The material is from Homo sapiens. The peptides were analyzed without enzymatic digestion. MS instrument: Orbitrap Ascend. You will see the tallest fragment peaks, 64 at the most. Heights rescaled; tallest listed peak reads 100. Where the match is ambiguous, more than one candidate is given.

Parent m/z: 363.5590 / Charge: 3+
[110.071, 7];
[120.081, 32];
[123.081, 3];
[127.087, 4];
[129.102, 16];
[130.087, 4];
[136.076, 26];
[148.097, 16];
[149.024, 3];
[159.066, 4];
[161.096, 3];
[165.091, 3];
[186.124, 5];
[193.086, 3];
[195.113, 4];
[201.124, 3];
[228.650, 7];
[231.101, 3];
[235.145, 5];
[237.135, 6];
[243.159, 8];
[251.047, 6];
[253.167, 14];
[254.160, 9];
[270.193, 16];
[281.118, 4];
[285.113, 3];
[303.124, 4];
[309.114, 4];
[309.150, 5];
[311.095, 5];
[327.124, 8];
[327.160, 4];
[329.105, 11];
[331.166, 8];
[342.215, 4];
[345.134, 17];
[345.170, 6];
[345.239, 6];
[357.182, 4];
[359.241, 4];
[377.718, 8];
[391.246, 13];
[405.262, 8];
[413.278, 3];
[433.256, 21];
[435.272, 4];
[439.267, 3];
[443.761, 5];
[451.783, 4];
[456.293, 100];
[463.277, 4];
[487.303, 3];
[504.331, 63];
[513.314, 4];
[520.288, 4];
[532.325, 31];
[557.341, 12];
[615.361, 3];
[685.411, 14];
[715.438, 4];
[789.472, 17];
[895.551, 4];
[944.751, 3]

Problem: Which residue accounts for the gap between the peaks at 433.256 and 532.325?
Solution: The residue matching the gap of 99.069 is valine (V), residue mass 99.068.

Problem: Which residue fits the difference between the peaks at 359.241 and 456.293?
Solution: Observed 97.052, residue mass 97.053, matched to proline (P).

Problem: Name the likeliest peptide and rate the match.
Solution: IRYVTPRAL, 99%

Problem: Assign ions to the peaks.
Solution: 127.087 [b2-NH3^2+]; 136.076 [imm. Y]; 201.124 [int. VT]; 228.650 [y4^2+]; 253.167 [b2-NH3]; 254.160 [int. PR]; 270.193 [b2]; 342.215 [y3-NH3]; 359.241 [y3]; 405.262 [a3]; 433.256 [b3]; 439.267 [y4-NH3]; 456.293 [y4]; 504.331 [a4]; 520.288 [int. RYVT]; 532.325 [b4]; 557.341 [y5]; 615.361 [b5-H2O]

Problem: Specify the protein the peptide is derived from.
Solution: Death effector domain-containing protein (DEDD, O75618), residues 123 to 131.

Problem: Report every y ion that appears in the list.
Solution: y3, y4 and y5.